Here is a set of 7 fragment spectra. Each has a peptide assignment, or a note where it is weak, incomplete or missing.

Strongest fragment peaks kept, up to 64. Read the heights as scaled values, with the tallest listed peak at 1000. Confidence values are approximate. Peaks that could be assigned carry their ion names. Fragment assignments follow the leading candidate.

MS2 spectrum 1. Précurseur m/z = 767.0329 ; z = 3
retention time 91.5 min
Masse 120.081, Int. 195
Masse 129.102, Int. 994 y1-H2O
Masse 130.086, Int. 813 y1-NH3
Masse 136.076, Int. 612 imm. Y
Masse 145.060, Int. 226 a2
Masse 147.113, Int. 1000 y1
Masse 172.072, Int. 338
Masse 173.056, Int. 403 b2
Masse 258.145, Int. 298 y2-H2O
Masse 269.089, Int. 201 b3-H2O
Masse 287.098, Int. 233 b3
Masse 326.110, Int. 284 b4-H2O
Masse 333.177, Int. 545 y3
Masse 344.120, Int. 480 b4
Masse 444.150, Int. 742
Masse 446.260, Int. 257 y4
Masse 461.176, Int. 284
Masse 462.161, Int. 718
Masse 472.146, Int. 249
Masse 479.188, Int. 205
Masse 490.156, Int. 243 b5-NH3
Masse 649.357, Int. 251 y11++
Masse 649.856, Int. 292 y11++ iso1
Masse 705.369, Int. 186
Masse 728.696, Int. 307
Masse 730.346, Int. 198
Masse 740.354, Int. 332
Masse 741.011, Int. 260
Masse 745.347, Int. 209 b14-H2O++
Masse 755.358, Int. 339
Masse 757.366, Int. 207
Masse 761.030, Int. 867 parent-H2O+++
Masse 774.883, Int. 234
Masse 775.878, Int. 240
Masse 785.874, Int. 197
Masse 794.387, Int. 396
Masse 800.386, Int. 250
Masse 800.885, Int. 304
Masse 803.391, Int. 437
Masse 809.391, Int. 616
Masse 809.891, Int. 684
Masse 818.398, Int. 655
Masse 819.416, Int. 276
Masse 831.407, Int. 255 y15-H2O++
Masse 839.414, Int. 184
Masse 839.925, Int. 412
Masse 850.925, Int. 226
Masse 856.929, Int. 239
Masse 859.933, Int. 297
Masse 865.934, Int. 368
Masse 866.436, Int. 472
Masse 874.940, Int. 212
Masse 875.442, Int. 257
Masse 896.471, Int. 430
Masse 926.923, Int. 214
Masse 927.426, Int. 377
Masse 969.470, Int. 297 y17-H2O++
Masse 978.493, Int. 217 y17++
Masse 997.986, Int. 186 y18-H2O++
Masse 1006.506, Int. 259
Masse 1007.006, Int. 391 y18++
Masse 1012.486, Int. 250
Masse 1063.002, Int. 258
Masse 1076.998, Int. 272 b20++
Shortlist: {"DGNGYISAAELRHVMTNLGEK and an aluminium ion in place of three protons (+23.958 Da), position not fixed by the fragments": "40%"}

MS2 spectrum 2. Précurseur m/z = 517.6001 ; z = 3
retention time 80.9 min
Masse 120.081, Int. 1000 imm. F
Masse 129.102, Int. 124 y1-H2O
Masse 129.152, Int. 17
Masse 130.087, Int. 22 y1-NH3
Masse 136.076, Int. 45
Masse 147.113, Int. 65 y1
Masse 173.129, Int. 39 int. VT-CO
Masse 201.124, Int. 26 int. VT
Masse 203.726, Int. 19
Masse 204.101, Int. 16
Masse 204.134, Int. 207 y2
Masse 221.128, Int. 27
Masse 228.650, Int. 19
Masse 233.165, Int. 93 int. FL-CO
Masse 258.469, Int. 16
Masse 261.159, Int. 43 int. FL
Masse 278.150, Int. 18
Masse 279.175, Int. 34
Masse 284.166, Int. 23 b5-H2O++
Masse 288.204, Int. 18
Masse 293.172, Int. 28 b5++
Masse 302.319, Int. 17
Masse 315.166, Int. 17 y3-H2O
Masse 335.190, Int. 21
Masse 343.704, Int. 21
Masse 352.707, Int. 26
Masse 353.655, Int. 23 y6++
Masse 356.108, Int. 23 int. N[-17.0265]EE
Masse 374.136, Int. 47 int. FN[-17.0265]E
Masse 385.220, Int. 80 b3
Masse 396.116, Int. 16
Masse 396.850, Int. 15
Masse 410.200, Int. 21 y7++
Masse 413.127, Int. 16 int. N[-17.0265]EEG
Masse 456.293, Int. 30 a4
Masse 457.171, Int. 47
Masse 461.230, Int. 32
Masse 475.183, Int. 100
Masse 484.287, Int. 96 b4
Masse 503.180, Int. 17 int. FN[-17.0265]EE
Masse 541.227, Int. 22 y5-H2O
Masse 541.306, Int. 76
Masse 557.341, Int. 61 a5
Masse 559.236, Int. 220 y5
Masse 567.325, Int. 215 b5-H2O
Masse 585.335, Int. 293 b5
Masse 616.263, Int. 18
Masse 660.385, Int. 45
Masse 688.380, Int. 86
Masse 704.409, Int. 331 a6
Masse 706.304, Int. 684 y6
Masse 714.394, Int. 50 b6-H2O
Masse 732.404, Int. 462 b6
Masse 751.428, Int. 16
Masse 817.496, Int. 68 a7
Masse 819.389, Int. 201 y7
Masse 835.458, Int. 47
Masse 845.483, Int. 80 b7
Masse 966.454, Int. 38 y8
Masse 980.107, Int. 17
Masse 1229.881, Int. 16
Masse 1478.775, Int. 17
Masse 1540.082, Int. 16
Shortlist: {"IRDVTFLFN[-17.0265]EEGK": "75%"}

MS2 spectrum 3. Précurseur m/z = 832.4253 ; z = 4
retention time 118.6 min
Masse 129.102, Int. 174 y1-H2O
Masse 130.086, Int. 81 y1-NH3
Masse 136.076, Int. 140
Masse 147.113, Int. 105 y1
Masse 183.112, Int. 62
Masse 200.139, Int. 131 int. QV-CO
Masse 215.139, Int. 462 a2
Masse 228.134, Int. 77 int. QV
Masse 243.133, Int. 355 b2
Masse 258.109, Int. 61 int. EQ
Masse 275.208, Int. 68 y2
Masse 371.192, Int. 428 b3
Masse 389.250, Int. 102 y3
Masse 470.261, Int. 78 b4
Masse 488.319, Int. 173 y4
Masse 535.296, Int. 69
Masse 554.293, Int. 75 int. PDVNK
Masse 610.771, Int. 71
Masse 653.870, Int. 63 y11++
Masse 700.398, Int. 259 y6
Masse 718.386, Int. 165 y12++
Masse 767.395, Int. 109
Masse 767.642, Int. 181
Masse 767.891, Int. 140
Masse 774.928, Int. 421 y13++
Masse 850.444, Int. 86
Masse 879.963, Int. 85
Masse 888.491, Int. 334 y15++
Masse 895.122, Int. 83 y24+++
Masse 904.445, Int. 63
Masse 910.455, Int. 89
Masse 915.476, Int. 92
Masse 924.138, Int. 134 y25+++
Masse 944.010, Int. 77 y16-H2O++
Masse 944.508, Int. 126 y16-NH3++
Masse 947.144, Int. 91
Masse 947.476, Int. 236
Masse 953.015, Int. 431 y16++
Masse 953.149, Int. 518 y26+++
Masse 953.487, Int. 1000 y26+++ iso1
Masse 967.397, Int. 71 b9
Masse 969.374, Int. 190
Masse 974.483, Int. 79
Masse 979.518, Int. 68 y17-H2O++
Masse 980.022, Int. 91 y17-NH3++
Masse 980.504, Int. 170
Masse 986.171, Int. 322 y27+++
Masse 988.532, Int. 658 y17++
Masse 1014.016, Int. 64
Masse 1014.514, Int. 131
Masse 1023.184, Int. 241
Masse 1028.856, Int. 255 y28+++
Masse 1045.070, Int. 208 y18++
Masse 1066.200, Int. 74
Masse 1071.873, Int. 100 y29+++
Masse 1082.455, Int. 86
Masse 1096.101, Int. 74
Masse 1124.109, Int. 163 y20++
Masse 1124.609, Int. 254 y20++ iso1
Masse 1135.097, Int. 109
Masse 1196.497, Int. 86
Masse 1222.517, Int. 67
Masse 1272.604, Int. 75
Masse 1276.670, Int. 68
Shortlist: {"LEQVSSDEGIGTLAENLLEALREHPDVNKK + a sodium ion in place of a proton (+21.982 Da) (site open)": "90%"}

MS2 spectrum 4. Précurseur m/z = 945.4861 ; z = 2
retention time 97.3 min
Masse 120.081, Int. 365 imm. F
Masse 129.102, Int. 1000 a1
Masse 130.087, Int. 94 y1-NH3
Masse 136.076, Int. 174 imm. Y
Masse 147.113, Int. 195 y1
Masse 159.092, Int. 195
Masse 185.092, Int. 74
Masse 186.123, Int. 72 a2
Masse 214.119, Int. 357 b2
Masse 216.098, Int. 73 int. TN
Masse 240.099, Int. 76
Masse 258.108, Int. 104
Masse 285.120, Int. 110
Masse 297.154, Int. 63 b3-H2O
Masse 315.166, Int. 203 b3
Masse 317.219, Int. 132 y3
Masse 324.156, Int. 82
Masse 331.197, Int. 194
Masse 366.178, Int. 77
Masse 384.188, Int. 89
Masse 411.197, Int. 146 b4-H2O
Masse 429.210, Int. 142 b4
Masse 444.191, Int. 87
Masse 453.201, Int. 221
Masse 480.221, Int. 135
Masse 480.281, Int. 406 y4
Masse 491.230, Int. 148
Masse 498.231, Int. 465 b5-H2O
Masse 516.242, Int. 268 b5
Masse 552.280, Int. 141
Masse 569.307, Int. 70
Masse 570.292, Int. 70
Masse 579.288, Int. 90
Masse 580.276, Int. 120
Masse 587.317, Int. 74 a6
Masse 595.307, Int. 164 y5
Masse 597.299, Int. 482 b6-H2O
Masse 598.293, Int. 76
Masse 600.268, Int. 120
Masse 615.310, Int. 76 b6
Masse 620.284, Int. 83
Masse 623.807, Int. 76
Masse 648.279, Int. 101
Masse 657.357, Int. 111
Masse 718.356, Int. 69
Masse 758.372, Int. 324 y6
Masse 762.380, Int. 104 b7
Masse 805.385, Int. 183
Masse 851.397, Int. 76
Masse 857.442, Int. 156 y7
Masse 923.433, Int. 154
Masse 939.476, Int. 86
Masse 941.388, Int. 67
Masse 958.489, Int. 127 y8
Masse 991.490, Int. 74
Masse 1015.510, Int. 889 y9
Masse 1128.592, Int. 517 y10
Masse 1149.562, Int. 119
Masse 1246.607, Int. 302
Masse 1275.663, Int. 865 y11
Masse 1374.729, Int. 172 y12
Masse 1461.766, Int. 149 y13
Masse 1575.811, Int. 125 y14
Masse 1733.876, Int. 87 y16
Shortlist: {"[+57.0215]-VGTNSVFLGTVYDYGIK": "90%"}

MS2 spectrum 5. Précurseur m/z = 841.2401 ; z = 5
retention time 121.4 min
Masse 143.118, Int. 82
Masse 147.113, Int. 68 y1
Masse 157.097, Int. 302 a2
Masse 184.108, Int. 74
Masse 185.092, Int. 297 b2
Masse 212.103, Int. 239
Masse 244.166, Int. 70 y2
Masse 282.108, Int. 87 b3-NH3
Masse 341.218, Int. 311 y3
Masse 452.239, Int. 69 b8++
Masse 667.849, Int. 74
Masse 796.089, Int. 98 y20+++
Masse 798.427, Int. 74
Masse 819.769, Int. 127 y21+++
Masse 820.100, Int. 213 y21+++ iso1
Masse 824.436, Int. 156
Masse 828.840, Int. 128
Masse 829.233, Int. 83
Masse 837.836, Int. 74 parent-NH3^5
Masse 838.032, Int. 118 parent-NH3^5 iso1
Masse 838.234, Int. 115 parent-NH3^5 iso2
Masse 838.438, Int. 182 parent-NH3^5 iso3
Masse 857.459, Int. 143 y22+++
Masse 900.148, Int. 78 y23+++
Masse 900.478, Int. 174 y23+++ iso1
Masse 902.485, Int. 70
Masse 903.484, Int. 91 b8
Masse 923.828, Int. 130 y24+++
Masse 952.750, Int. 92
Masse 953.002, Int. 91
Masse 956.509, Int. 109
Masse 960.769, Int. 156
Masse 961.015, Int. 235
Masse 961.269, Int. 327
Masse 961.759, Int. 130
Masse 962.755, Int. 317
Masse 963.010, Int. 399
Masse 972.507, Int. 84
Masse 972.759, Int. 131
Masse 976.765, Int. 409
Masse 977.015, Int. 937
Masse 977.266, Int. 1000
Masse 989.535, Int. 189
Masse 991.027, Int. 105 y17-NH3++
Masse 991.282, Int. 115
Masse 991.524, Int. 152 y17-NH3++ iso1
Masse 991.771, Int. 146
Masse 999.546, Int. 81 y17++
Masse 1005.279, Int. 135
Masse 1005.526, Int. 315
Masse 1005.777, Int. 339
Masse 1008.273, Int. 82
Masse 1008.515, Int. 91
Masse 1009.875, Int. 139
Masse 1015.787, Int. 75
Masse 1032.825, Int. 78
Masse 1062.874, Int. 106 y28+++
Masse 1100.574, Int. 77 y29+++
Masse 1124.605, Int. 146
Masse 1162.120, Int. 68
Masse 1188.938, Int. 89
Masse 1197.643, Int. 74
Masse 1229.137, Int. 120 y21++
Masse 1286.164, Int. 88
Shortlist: {"SPNPSLLH[+57.0215]LC[+57.0215]GSLAQLAC[+57.0215]VEPVRLQAWLTRM[+15.9949]TTSPPK": "35%"}

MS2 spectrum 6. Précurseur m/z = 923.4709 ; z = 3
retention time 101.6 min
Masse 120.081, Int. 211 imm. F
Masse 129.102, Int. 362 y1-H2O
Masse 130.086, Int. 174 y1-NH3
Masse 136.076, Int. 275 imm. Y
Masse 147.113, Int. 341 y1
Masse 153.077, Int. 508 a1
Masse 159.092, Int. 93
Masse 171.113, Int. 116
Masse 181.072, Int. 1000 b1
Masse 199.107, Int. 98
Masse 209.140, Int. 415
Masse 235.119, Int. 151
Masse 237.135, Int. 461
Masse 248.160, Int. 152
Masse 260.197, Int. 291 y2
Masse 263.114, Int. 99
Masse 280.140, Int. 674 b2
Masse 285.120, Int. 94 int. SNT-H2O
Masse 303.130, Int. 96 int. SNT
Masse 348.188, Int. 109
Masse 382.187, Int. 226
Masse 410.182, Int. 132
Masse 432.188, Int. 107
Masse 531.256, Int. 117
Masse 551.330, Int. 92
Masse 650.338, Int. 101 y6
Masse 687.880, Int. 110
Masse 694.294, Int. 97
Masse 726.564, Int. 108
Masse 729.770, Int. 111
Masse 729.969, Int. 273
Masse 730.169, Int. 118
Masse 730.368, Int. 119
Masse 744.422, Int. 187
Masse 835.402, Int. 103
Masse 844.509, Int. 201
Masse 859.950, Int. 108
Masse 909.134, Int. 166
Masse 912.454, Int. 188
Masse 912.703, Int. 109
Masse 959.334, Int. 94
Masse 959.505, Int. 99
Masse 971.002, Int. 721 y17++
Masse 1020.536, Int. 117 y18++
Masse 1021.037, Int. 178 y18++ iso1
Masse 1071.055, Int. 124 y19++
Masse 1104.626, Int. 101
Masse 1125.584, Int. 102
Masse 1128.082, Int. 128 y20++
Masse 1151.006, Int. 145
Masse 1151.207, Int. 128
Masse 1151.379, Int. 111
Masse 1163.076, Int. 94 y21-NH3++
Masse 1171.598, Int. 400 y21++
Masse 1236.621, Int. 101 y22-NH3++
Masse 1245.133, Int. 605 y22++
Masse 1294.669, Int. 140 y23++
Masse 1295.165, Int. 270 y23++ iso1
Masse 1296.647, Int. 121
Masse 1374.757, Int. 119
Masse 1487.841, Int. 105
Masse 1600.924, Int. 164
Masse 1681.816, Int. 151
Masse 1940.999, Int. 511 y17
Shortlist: {"[+43.0058]-HVFSNTVPAYLLIRGDYESSSELK": "40%"}

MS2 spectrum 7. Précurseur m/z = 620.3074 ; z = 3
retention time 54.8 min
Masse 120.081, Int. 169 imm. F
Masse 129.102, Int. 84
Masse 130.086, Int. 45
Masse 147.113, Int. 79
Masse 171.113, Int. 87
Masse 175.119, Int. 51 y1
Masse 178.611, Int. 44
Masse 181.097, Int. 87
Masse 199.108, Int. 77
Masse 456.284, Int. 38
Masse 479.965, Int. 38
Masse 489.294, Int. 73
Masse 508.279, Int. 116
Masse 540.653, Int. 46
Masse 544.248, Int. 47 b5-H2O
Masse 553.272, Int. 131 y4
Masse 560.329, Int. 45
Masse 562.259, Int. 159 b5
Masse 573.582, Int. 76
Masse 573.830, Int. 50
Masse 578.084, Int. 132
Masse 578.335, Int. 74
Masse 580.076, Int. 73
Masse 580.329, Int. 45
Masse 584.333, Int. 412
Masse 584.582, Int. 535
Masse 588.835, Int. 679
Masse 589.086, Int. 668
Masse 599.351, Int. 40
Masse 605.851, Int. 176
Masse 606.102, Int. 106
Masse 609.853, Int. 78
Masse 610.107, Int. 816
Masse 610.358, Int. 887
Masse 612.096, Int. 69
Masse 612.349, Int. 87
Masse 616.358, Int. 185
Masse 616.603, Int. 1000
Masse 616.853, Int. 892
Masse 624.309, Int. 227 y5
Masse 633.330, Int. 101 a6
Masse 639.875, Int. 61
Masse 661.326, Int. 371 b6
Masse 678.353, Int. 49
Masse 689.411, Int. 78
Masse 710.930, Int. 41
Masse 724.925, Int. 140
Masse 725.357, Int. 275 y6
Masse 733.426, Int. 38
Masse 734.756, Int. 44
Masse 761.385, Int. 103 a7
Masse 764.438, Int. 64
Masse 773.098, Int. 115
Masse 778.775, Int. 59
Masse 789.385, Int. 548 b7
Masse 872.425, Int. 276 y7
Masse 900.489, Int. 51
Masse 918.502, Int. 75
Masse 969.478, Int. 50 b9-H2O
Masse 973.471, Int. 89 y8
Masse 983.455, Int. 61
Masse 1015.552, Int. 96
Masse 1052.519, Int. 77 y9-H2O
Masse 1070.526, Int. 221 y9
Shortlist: {"[+43.0058]-SSRTSVQPTFTASQYR": "70%"}

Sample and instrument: Cleavage enzyme: trypsin. Note that the data were acquired on Orbitrap Exploris 480 with HCD fragmentation.